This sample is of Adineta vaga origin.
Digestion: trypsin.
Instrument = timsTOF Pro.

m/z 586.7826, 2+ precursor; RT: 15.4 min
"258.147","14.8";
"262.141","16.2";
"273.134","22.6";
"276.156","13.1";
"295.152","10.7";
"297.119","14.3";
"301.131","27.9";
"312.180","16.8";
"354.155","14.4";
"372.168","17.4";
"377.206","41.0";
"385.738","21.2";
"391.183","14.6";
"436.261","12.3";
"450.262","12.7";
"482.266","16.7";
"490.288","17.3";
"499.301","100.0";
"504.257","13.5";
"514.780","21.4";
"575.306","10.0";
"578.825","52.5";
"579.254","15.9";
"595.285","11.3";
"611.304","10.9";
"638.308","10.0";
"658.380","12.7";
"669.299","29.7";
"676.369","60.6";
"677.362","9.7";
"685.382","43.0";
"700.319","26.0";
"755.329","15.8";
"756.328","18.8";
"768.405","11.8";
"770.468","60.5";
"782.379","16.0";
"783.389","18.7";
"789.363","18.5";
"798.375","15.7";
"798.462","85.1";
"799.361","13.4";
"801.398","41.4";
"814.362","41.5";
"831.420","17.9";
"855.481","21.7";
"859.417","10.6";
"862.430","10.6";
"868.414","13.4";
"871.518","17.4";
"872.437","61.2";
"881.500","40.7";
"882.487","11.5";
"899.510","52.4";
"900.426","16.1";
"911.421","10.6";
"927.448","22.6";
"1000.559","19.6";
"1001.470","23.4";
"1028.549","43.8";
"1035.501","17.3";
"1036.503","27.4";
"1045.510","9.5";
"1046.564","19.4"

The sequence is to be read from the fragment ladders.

The precursor at m/z 586.7826, charge 2+, has a neutral mass of 1171.551 Da.

Stepping through the y ions from the C-terminus, beginning from water plus a proton (19.018):
y2 262.141: +243.123 = possibly D + K, or R + S (order not shown)
y3 391.183: +129.042 = E
y4 504.257: +113.074 = L/I
y5 575.306: +71.049 = A
y7 801.398: +226.092 = possibly E + P (order not shown)
y8 872.437: +71.039 = A
y9 1035.501: +163.064 = Y
End of the y ladder to MH+: 137.06 = H

Start at 1.007 (a proton) and follow the b series from the N-terminus:
b2 301.131: +300.124 = possibly H + Y, or N + W (order not shown)
b3 372.168: +71.037 = A
b? 669.299: +297.131 = an unread stretch
b? 782.379: +113.080 = L/I
b? 911.421: +129.042 = E
Final b -> MH+ less water: 243.13 = possibly D + K, or R + S (order not shown)

Partial sequence: HYA[226.092]ALE[243.123]. Mass does not tell L from I, so L stands for either.

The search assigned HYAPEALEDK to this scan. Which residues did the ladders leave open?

226.092 Da is PE, whose residues add up to 226.095.
243.123 Da is DK, whose residues add up to 243.122.
Peptide mass: 1171.551 Da (calculated).

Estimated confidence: confident
Explained peaks: 262.141: y2, 391.183: y3, 504.257: y4, 575.306: y5, 801.398: y7, 872.437: y8, 1035.501: y9, 301.131: b2, 372.168: b3, 669.299: b6, 782.379: b7, 911.421: b8, 783.389: y7-H2O, 354.155: b3-H2O, 273.134: a2